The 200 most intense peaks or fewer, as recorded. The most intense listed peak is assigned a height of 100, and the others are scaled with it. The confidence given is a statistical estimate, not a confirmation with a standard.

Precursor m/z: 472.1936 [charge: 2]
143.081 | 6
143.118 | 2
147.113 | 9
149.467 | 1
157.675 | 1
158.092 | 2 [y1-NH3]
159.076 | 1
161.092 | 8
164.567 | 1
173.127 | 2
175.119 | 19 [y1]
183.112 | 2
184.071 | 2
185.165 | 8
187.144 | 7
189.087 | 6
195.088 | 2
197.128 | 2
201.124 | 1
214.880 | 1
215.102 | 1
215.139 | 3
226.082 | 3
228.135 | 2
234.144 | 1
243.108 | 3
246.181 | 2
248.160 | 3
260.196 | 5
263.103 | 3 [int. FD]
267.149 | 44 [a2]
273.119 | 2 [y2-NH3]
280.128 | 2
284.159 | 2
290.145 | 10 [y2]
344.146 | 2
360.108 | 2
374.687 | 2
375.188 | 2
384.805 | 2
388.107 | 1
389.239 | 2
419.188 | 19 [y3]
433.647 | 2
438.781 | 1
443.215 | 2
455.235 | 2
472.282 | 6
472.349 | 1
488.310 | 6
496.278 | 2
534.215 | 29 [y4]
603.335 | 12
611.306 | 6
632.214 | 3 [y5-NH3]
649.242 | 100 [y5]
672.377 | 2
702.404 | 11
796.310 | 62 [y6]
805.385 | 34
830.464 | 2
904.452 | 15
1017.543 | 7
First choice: FFDDEDR
Reliability: 0.99
Cleavages seen: 6 of 6 | Protein match: Nucleoprotein TPR (TPR, P12270) | Residues: 2126-2132 | Measured neutral mass: 942.373 Da | Peptide ends: one end was not made by the enzyme | Stretches of unproven order: none

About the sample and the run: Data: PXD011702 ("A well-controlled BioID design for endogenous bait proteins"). The origin of the sample is Homo sapiens. The sample: strain: HCT116; material: cells; treatment: doxorubicin and biotin; dose: doxorubicin 1 µM; biotin 50 µM; time: 24 h; medium: McCoy's 5A with dialyzed FBS; extract: streptavidin enrichment of biotinylated proteins. Digested with trypsin. The spectra were recorded on Q Exactive. Fragment peaks have been charge-reduced to 1+ wherever their charge could be determined.